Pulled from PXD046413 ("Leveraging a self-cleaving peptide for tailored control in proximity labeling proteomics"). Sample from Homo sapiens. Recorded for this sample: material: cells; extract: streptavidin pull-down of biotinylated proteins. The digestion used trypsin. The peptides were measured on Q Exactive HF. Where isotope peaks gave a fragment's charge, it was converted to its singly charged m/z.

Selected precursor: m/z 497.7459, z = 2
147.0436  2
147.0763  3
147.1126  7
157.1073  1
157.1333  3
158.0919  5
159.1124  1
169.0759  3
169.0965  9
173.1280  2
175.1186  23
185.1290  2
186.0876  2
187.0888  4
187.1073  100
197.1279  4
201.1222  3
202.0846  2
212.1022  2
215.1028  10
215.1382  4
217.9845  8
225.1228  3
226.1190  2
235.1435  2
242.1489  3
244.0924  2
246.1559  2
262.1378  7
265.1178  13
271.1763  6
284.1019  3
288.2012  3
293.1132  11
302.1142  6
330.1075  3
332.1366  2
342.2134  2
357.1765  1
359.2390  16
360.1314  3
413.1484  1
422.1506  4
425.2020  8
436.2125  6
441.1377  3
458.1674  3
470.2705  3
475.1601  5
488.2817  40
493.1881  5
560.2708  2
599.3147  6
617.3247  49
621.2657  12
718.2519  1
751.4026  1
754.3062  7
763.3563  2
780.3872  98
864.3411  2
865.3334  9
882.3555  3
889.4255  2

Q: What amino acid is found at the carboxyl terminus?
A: R = arginine.

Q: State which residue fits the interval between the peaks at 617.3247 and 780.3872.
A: Here the gap is 163.0625, a match for tyrosine (Y) with its residue mass of 163.0633.

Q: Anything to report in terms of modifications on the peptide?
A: No reportable modification.

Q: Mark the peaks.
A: y1 +R 175.1186 | y2 +I 288.2012 | y3 +A 359.2390 | y4 +E 488.2817 | y5 +E 617.3247 | y6 +Y 780.3872 | b2 +DV 215.1028 | y1-18 157.1073 | y1-17 158.0919 | y2-17 271.1763 | y3-17 342.2134 | y4-18 470.2705 | y5-18 599.3147 | y6-17 763.3563 | a2 187.1073 | internal AI-28 157.1333 | internal AI 185.1290 | internal YE-28 265.1178 | internal YE 293.1132 | internal YEEA 493.1881

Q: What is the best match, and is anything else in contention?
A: DVYEEAIR [confident, 99%]

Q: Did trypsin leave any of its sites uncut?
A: None.

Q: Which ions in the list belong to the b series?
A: b2.

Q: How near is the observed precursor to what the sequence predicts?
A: We calculate m/z 497.7456, so the error is +0.5 ppm.

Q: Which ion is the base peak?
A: m/z 187.1073 corresponds to a2, i.e. the first 2 residues (DV), charge 1+, minus CO.